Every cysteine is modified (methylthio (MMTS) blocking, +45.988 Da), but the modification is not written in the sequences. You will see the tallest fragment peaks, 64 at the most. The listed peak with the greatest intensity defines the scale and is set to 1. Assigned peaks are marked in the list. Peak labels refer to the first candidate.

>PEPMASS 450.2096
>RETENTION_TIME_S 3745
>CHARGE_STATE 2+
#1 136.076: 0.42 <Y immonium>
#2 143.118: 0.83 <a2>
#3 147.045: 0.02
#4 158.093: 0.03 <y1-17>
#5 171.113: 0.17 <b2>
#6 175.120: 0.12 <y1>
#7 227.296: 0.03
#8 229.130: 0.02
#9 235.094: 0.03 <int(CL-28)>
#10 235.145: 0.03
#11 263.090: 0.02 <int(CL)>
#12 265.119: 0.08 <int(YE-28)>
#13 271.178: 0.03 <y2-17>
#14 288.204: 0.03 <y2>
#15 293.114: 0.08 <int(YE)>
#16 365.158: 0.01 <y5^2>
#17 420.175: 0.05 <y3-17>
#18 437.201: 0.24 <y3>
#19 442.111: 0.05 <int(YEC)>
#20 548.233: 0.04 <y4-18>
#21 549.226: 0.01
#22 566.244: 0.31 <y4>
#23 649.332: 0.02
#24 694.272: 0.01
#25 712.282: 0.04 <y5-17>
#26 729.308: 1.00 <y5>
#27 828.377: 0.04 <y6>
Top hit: AVYECLR
Posterior probability: 99%
Not ruled out: nothing close
Modified residues: only the fixed ones; Error: +0.6 ppm; Share of listed intensity explained: 96%; Bonds covered: 6 of 6; Measured neutral mass: 898.405 Da; Order not shown by the fragments: none

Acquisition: The specimen is from Arabidopsis thaliana. Experimental condition: strain: Col-0; material: seedlings, 7-day-old; extract: streptavidin pull-down of biotinylated proteins, on-bead trypsin digest. Digestion of the proteins employed trypsin. Instrument: Orbitrap Exploris 480; fragmentation: HCD.